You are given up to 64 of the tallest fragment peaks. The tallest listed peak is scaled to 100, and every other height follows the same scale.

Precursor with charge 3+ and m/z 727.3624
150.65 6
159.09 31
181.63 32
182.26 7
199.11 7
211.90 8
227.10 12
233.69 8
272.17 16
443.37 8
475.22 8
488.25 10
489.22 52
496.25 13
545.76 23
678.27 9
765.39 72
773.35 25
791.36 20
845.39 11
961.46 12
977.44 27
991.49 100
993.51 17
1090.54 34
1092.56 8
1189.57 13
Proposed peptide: NHHMASIWIVPEPGYAVMK - 90%
Molecular formula: C100H150N26O25S2; Precursor mass error: -2.4 ppm; Intensity explained: 74%; From protein: Ectonucleotide pyrophosphatase/phosphodiesterase 1 (NPP1, P25353); Organism: Saccharomyces cerevisiae; Measured neutral mass: 2179.065 Da
Identified fragments:
m/z 159.09: W immonium
m/z 199.11: internal-PE-CO
m/z 227.10: internal-PE
m/z 488.25: internal-PGYAV
m/z 489.22: b8^2
m/z 496.25: y9^2
m/z 545.76: b9^2
m/z 678.27: b6
m/z 765.39: y7
m/z 773.35: b7-H2O
m/z 791.36: b7
m/z 977.44: b8
m/z 991.49: y9
m/z 1090.54: precursor^2

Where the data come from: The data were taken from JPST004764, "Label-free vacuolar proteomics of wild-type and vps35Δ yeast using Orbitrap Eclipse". Sample source (organism): Saccharomyces cerevisiae. Sample conditions: strain: BY4741; material: isolated vacuoles; genotype: vps35 deletion; time: stationary phase. Digestion of the proteins employed trypsin. MS instrument: Orbitrap Eclipse | fragmentation: HCD.